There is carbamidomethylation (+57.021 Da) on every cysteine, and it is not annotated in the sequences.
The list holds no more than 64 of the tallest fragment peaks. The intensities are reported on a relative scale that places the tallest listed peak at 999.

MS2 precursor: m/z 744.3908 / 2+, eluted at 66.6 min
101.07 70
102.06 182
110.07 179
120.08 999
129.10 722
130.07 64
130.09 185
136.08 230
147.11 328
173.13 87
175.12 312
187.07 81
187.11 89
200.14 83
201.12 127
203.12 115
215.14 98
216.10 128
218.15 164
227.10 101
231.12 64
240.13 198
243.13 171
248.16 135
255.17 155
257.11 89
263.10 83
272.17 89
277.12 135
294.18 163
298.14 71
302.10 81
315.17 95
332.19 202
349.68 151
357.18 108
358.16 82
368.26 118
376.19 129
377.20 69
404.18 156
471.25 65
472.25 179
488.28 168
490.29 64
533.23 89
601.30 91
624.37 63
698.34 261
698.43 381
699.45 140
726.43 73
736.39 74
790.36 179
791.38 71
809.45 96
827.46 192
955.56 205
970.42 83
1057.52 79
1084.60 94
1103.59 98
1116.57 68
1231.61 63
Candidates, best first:
1) [Formyl]-IDFEKEPLGVNAK | 0.90
PTMs: formylation on the N-terminus
Monoisotopic mass: 1486.7668 Da
Cleavages seen: 10 of 12
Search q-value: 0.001
Protein match: Cytoplasmic aconitate hydratase (ACO1, P21399)
Position in protein: 568-580
Species: Homo sapiens
Measured neutral mass: 1486.767 Da
Residues whose order the peaks leave open: I1-D2, P7-L8
Interpreted peaks: 102.06 = imm E, 120.08 = imm F, 129.10 = y1-18, 130.09 = y1-17, 147.11 = y1, 200.14 = y2-18, 201.12 = y2-17, 218.15 = y2, 227.10 = int. EP, 257.11 = b2, 263.10 = int. DF, 277.12 = int. FE, 315.17 = y3-17, 332.19 = y3, 376.19 = a3, 404.18 = b3, 488.28 = y5, 533.23 = b4, 698.43 = y7, 790.36 = b6, 809.45 = y8-18, 827.46 = y8, 955.56 = y9, 1057.52 = b9, 1084.60 = y10

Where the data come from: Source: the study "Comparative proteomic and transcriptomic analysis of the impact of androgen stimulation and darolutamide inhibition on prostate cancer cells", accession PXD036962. The biological material was derived from Homo sapiens. Sample details: strain: VCaP; material: prostate cancer cell line. Digested with trypsin. Mass spectrometer Q Exactive Plus, fragmentation HCD.